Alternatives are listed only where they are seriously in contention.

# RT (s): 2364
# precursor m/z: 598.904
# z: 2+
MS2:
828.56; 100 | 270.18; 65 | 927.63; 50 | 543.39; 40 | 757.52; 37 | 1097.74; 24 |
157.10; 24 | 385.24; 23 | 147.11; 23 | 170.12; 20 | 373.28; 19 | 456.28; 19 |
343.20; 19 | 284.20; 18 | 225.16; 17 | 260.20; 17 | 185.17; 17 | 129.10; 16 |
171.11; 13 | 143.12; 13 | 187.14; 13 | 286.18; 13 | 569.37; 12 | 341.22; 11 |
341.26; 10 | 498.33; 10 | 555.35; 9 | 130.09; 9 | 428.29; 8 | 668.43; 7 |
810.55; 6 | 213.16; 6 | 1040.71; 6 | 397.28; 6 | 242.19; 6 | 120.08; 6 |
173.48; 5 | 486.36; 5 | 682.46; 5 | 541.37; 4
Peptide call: VGLVAK[+86.0368]GLLLK (confidence 90%)
Bond coverage: 10 of 10
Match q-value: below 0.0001
Organism: Mus musculus
Observed mass: 1195.793 Da
Order not fixed by the main ion series: none
Assigned peaks: 129.10 [a2] | 130.09 [y1-NH3] | 143.12 [GL-CO internal] | 147.11 [y1] | 157.10 [b2] | 171.11 [GL internal] | 185.17 [LV-CO internal] | 213.16 [LV internal] | 242.19 [a3] | 260.20 [y2] | 270.18 [b3] | 284.20 [LVA internal] | 286.18 [AK[+86.0368] internal] | 343.20 [AK[+86.0368]G internal] | 373.28 [y3] | 385.24 [VAK[+86.0368] internal] | 397.28 [GLLL internal] | 456.28 [AK[+86.0368]GL internal] | 486.36 [y4] | 498.33 [LVAK[+86.0368] internal] | 543.39 [y5] | 757.52 [y6] | 828.56 [y7] | 927.63 [y8] | 1040.71 [y9] | 1097.74 [y10]

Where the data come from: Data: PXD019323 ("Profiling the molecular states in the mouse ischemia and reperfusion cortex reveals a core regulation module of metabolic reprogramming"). Origin (species): Mus musculus. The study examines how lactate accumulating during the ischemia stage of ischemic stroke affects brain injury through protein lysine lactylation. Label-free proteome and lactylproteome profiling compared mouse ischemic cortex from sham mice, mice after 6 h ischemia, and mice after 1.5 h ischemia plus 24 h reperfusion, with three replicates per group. Enzyme used for proteolysis: trypsin. Spectra were recorded on Q Exactive Plus using HCD fragmentation.